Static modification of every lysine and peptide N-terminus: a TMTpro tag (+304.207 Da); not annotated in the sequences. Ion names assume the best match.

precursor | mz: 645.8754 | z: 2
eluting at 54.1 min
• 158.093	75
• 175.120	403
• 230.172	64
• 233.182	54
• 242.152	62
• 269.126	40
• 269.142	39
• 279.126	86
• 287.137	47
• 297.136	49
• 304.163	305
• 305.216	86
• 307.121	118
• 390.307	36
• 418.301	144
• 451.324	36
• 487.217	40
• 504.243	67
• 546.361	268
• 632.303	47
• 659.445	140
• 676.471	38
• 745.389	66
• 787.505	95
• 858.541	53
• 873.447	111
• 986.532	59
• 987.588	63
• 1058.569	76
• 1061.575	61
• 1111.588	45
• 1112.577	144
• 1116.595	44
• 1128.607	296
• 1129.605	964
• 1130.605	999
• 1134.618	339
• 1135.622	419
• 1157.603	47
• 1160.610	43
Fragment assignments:
ion	m/z
y_1-NH3	158.093
y_1	175.120
y_2-NH3	287.137
y_2	304.163
whole tag	305.216
a_1	390.307
b_1	418.301
y_4-NH3	487.217
y_4	504.243
b_2	546.361
y_5	632.303
b_3	659.445
y_6	745.389
b_4	787.505
b_5	858.541
y_7	873.447
b_6	987.588
Ranked matches:
  LQLQAEER (near certain, 99%)
Mods: only the fixed ones
Elemental formula: C49[13C]7H96N14[15N]2O18
Monoisotopic mass: 1289.7264 Da
Precursor mass error: +7.6 ppm
Explained intensity: 33%
Bonds covered: 7 of 7
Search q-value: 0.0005
Protein: Fibroblast growth factor 2 (Fgf2, P15655)
Residues: 61-68
Organism: Mus musculus
Observed mass: 1289.736 Da

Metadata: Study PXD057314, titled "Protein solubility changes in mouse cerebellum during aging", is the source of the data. The sample under study is from Mus musculus. Digest: trypsin. Instrument: Orbitrap Exploris 480; fragmentation: HCD.